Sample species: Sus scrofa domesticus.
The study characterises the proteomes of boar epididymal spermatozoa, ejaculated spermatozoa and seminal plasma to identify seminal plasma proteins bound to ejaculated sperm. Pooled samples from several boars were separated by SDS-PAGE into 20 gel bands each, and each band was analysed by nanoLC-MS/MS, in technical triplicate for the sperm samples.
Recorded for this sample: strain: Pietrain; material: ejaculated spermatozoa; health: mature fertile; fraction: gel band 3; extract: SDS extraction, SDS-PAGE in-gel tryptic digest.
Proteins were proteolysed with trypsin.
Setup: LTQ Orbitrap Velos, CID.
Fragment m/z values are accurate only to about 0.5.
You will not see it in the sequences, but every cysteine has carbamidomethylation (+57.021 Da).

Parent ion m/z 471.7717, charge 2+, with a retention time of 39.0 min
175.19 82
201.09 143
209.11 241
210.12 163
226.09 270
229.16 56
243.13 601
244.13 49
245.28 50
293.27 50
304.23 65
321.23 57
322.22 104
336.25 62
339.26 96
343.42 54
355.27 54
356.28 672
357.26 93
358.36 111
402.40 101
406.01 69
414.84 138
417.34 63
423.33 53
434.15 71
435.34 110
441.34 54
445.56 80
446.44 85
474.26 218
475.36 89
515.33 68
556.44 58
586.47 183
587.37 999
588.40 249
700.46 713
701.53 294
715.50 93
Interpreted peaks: y1 +R = 175.19, y2 +E = 304.23, y3 +L = 417.34, y4 +G = 474.26, y5 +L = 587.37, y6 +I = 700.46, y7++ +Q = 414.84, b2 +NQ = 243.13, b3 +I = 356.28, b2-NH3 = 226.09, b3-NH3 = 339.26, a4 = 441.34, b3 isotope = 357.26, y4 isotope = 475.36, y5 isotope = 588.40, y6 isotope = 701.53
Call: NQILGLER - firm
Chemical formula: C40H71N13O13 | Explained intensity: 68% | Neutral mass: 941.529 Da | Order not fixed by the main ion series: none